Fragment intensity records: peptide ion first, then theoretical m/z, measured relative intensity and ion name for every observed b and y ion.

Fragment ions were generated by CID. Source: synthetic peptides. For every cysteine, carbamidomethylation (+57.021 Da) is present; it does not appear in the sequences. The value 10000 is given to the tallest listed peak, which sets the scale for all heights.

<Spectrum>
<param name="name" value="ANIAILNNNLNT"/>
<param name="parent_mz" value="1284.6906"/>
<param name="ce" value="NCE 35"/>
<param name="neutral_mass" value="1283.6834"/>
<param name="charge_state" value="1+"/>
<mz>370.2085 461.2354 483.2926 575.2784 596.3766 689.3213 710.4196 802.4053 824.4625 915.4894 938.5054 986.5266 1051.5895 1099.6106 1165.6324 1213.6536</mz>
<rel>16 8 442 140 762 1686 1005 3816 1271 1992 2200 1197 10000 508 6099 84</rel>
<annotation>"b4" "y4" "b5" "y5" "b6" "y6" "b7" "y7" "b8" "y8" "b9" "y9" "b10" "y10" "b11" "y11"</annotation>
</Spectrum>

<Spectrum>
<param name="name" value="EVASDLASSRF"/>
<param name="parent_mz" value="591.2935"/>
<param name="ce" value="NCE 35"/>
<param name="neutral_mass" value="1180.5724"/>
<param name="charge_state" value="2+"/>
<mz>166.0863 229.1183 284.1479 300.1554 322.1874 387.1874 398.2034 409.2194 441.7194 477.2380 496.2514 502.2144 508.7540 567.2885 615.2985 680.3726 686.3356 773.3676 795.3995 860.3996 882.4316 953.4687 1016.5007 1052.5371</mz>
<rel>122 630 31 394 1223 590 139 3018 499 958 10000 718 7153 7368 1126 1990 1978 668 1744 153 1926 2668 1530 73</rel>
<annotation>"y1" "b2" "y5(2+)" "b3" "y2" "b4" "y7(2+)" "y3" "y8(2+)" "y9(2+)" "y4" "b5" "b10(2+)" "y5" "b6" "y6" "b7" "b8" "y7" "b9" "y8" "y9" "b10" "y10"</annotation>
</Spectrum>

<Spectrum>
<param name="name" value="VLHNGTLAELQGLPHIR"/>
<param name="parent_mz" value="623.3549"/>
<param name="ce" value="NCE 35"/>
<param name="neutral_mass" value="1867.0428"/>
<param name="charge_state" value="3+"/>
<mz>175.1190 175.6130 213.1346 213.1598 261.6610 288.2030 311.6690 318.2030 346.7137 350.2187 368.2110 425.2619 464.2616 467.2851 468.2509 521.2831 522.3147 531.8063 567.3250 588.8222 617.3329 635.3987 673.8750 674.3908 692.4202 702.9016 722.4014 735.4148 759.9230 790.9308 806.4519 820.4788 828.4525 847.4728 884.9945 933.5629 935.4945 1048.5786 1062.6055 1133.6426 1176.6372 1233.6586 1346.7427 1347.7743 1404.7958</mz>
<rel>20 20 359 359 1356 334 16 114 377 795 69 433 363 823 919 136 9330 521 1786 1015 987 860 674 654 6242 863 145 526 1615 902 723 10000 3058 1714 157 444 2624 548 158 142 212 286 354 281 20</rel>
<annotation>"y1" "b3(2+)" "y3(2+)" "b2" "y4(2+)" "y2" "b6(2+)" "y5(2+)" "y6(2+)" "b3" "b7(2+)" "y3" "b4" "y8(2+)" "b9(2+)" "b5" "y4" "y9(2+)" "y10(2+)" "b11(2+)" "b12(2+)" "y5" "b13(2+)" "y12(2+)" "y6" "y13(2+)" "b14(2+)" "b7" "y14(2+)" "b15(2+)" "b8" "y7" "y15(2+)" "b16(2+)" "y16(2+)" "y8" "b9" "b10" "y9" "y10" "b11" "b12" "b13" "y12" "y13"</annotation>
</Spectrum>

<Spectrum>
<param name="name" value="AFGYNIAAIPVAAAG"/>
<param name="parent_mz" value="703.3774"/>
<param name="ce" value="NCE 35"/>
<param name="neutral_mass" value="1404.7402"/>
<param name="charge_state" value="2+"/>
<mz>218.1135 219.1128 276.1343 289.1506 388.2191 439.1976 485.2718 553.2405 598.3559 666.3246 669.3930 737.3617 740.4301 808.3988 853.5142 921.4828 967.5571 1018.5356 1117.6040 1130.6205 1187.6418 1188.6411 1259.6783</mz>
<rel>26 14 17 80 27 43 4561 144 2029 10000 440 315 1042 1542 110 5234 184 24 236 10 8 176 397</rel>
<annotation>"y3" "b2" "b3" "y4" "y5" "b4" "y6" "b5" "y7" "b6" "y8" "b7" "y9" "b8" "y10" "b9" "y11" "b10" "b11" "y12" "y13" "b12" "b13"</annotation>
</Spectrum>

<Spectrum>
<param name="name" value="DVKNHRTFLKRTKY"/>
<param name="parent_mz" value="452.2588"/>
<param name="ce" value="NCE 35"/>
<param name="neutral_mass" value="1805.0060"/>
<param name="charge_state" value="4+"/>
<mz>172.1024 182.0812 206.1155 215.1026 229.1239 232.4781 270.1728 284.1661 284.4876 310.1761 319.1956 333.5104 343.1976 348.2136 371.2051 375.7039 404.9119 426.2278 457.2405 465.9371 488.6125 499.6197 499.7620 528.8137 531.3109 556.3040 564.3336 567.3250 594.2994 606.8642 620.3515 675.3937 695.4199 698.4020 732.4152 748.9258 750.4006 796.4626 808.5040 851.4482 955.5724 998.5167 1056.6200 1111.6007</mz>
<rel>5 403 3 211 31 11 16 54 54 67 39 40 60 63 61 272 251 499 71 205 3420 350 350 404 10000 184 639 232 131 96 101 316 76 38 580 33 33 30 32 2 13 1 6 3</rel>
<annotation>"b3(2+)" "y1" "y3(2+)" "b2" "b4(2+)" "y5(3+)" "y6(3+)" "y4(2+)" "b7(3+)" "y2" "y7(3+)" "b8(3+)" "b3" "y5(2+)" "b9(3+)" "b6(2+)" "y9(3+)" "b7(2+)" "b4" "b11(3+)" "y11(3+)" "b12(3+)" "b8(2+)" "y8(2+)" "y12(3+)" "b9(2+)" "y13(3+)" "y4" "b5" "y9(2+)" "b10(2+)" "y10(2+)" "y5" "b11(2+)" "y11(2+)" "b12(2+)" "b6" "y12(2+)" "y6" "b7" "y7" "b8" "y8" "b9"</annotation>
</Spectrum>

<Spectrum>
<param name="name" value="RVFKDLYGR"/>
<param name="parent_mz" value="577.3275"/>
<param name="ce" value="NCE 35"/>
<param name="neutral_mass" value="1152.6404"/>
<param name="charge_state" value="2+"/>
<mz>175.1190 232.1404 256.1768 266.1737 323.6872 376.2085 380.2292 395.2037 403.2452 449.7427 461.7609 490.2716 499.2769 508.2878 531.3401 623.3148 646.3671 751.4097 759.4512 898.4781 922.5145 979.5359 997.5466</mz>
<rel>234 61 93 12 3 43 66 408 247 105 109 170 316 10000 1105 1090 8408 289 314 883 322 766 1484</rel>
<annotation>"y1" "y2" "b2" "b4(2+)" "b5(2+)" "y6(2+)" "b6(2+)" "y3" "b3" "y7(2+)" "b7(2+)" "b8(2+)" "y8(2+)" "y4" "b4" "y5" "b5" "y6" "b6" "y7" "b7" "b8" "y8"</annotation>
</Spectrum>

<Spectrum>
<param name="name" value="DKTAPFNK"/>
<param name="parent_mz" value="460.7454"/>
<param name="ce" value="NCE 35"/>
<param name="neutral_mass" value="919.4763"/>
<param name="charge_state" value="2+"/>
<mz>147.1128 244.1292 253.1421 257.1370 261.1557 330.6712 339.1845 345.1768 403.2320 408.2242 416.2140 505.2769 513.2667 576.3140 660.3351 677.3617 774.3781</mz>
<rel>1188 2476 562 2189 397 2224 696 1893 5493 1260 10000 6152 976 3464 1653 4590 1936</rel>
<annotation>"y1" "b2" "y4(2+)" "b5(2+)" "y2" "b6(2+)" "y6(2+)" "b3" "y7(2+)" "y3" "b4" "y4" "b5" "y5" "b6" "y6" "b7"</annotation>
</Spectrum>

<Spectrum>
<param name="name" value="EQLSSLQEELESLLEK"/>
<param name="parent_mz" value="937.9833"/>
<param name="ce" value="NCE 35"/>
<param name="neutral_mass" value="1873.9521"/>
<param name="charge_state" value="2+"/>
<mz>276.1554 371.1925 389.2395 458.2245 502.3235 545.2566 545.2874 589.3555 609.3167 658.3406 709.3747 718.3981 752.8907 786.3992 809.4327 831.4822 873.4620 960.5248 1044.4844 1089.5674 1157.5685 1217.6260 1286.6111 1330.7101 1373.6431 1417.7421 1486.7272 1504.7740 1599.8112 1617.8582 1728.8538 1745.9167</mz>
<rel>201 435 1818 169 914 373 373 2947 240 999 370 3152 601 878 10000 2708 698 2422 701 6201 555 6509 746 3706 342 2727 585 2656 384 1177 585 64</rel>
<annotation>"y2" "b3" "y3" "b4" "y4" "b5" "y9(2+)" "y5" "y10(2+)" "b6" "y12(2+)" "y6" "y13(2+)" "b7" "y14(2+)" "y7" "y15(2+)" "y8" "b9" "y9" "b10" "y10" "b11" "y11" "b12" "y12" "b13" "y13" "b14" "y14" "b15" "y15"</annotation>
</Spectrum>

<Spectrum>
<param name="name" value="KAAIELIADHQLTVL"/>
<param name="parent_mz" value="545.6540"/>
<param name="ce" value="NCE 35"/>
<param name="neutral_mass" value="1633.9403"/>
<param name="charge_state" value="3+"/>
<mz>200.1394 231.1703 257.1552 332.2180 370.2393 384.2605 405.7578 413.2269 445.3021 448.7455 463.2713 505.2875 513.3031 531.8007 561.8295 573.3607 595.8300 626.3508 626.3872 652.3721 682.8928 702.8959 710.4196 718.4114 739.4713 752.4301 810.5084 825.4465 896.4836 925.5353 1009.5677 1062.5942 1404.7845</mz>
<rel>6 251 3 224 25 3 19 2 7 20 295 19 7 37 3 5 33 34 34 1130 5 1504 5 1 33 10000 2 20 26 4 1 1 1</rel>
<annotation>"b2" "y2" "b5(2+)" "y3" "b7(2+)" "b4" "b8(2+)" "y7(2+)" "y4" "y8(2+)" "b9(2+)" "y9(2+)" "b5" "b10(2+)" "y10(2+)" "y5" "b11(2+)" "y11(2+)" "b6" "b12(2+)" "y12(2+)" "b13(2+)" "y6" "y13(2+)" "b7" "b14(2+)" "b8" "y7" "y8" "b9" "y9" "b10" "b13"</annotation>
</Spectrum>

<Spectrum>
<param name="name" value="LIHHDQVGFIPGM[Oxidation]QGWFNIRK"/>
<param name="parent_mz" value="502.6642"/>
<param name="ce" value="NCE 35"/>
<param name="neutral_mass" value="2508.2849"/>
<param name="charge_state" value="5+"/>
<mz>147.1128 177.4518 206.1116 208.6526 227.1754 248.7978 251.1503 288.5011 303.2139 307.5082 339.2083 350.1944 364.2343 372.6930 399.2062 416.2980 418.2134 419.8961 422.2272 432.2480 438.9033 450.7379 460.7587 488.2590 524.2722 524.7880 530.3409 530.6013 537.2818 556.2889 580.8142 589.3117 598.3057 616.3202 626.8164 657.8513 660.6577 670.3403 731.3690 731.8848 736.3667 744.3787 761.7128 788.4004 795.3983 805.4190 833.9297 843.4471 883.4640 900.4686 920.5101 1047.5044 1047.5370 1048.5687 1160.6211</mz>
<rel>15 7 8 6 145 33 29 125 42 19 43 45 43 75 173 56 55 169 136 112 341 10000 506 1033 6089 6089 70 70 55 9 3726 140 782 88 1164 640 33 66 120 120 21 87 7 7 2 27 75 15 16 89 5 205 205 88 6</rel>
<annotation>"y1" "y4(3+)" "b5(3+)" "y3(2+)" "b2" "b6(3+)" "b4(2+)" "y6(3+)" "y2" "y7(3+)" "y5(2+)" "y8(3+)" "b3" "b6(2+)" "y9(3+)" "y3" "y10(3+)" "b11(3+)" "b7(2+)" "y6(2+)" "b12(3+)" "b8(2+)" "y7(2+)" "y12(3+)" "b9(2+)" "y8(2+)" "y4" "b14(3+)" "y13(3+)" "y14(3+)" "b10(2+)" "y15(3+)" "y9(2+)" "b5" "y10(2+)" "b12(2+)" "b17(3+)" "y17(3+)" "b13(2+)" "y12(2+)" "b19(3+)" "b6" "y19(3+)" "b20(3+)" "b14(2+)" "y13(2+)" "y14(2+)" "b7" "y15(2+)" "b8" "y7" "b18(2+)" "b9" "y8" "b10"</annotation>
</Spectrum>

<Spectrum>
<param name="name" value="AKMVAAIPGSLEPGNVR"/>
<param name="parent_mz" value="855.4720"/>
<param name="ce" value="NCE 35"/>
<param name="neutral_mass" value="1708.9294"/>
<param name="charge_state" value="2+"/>
<mz>274.1874 331.1798 388.2303 420.2440 430.2483 436.2352 445.2518 501.2854 513.2723 520.3021 542.3045 569.8144 572.3225 605.3329 633.3497 671.3471 685.4066 690.3857 768.4161 782.4593 784.4312 839.4808 871.4632 926.5128 928.4847 1025.5375 1039.5969 1138.6215 1168.6394 1209.6586 1265.6923 1280.6957 1322.7137 1379.7642 1436.7566 1510.8046 1535.8251</mz>
<rel>36 81 10 12 209 114 46 379 32 59 1197 44 641 28 48 286 5601 175 36 270 125 193 155 122 241 10000 197 755 751 726 101 569 9 178 37 94 41</rel>
<annotation>"y2" "b3" "y3" "b9(2+)" "b4" "y8(2+)" "y4" "b5" "y10(2+)" "b11(2+)" "y5" "y11(2+)" "b6" "y12(2+)" "b13(2+)" "y6" "b7" "y14(2+)" "b16(2+)" "b8" "y7" "b9" "y8" "b10" "y9" "y10" "b11" "y11" "b12" "y12" "b13" "y13" "b14" "y14" "b15" "y15" "b16"</annotation>
</Spectrum>

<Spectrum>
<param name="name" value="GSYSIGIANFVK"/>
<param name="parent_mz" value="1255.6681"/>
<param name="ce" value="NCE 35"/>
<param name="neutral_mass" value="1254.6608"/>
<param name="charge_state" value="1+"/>
<mz>393.2496 395.1561 507.2926 508.2402 565.2617 578.3297 678.3457 691.4138 748.4352 749.3828 861.5193 863.4258 948.5513 1010.4942 1109.5626 1111.6146 1198.6466</mz>
<rel>415 56 3318 340 303 6763 473 1781 10000 999 4082 663 4319 4226 2458 2891 461</rel>
<annotation>"y3" "b4" "y4" "b5" "b6" "y5" "b7" "y6" "y7" "b8" "y8" "b9" "y9" "b10" "b11" "y10" "y11"</annotation>
</Spectrum>